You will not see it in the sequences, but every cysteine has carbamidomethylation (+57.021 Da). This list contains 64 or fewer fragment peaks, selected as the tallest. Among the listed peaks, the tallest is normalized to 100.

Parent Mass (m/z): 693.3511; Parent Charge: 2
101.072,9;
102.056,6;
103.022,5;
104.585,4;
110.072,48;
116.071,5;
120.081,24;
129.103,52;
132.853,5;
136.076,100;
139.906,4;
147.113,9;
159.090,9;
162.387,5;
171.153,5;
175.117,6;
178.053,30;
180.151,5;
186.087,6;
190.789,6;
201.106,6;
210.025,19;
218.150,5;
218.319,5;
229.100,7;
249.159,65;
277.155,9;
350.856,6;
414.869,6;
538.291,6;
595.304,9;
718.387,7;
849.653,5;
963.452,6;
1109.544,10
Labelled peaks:
- 101.072: imm. Q
- 129.103: y1-H2O
- 136.076: imm. Y
- 147.113: y1
- 249.159: a2
- 277.155: b2
- 538.291: y4
- 595.304: y5
- 963.452: b9
- 1109.544: y10
Likeliest peptide: YITGDQLGDLYK
Certainty: strong
Elemental formula: C63H96N14O21
Calculated mass: 1384.6874 Da
Precursor error: +0.1 ppm
Share of listed intensity explained: 54%
Bonds covered: 5 of 11
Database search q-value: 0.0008
Precursor neutral mass: 1384.688 Da
Stretches of unproven order: Y1-I2, T3-L7, L10-Y11

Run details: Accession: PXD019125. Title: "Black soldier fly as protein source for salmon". Source organism: Salmo salar. Experimental condition: material: skin mucus; time: 7 weeks of feeding. The sample was digested using trypsin. Recorded with HCD fragmentation (instrument: Q Exactive).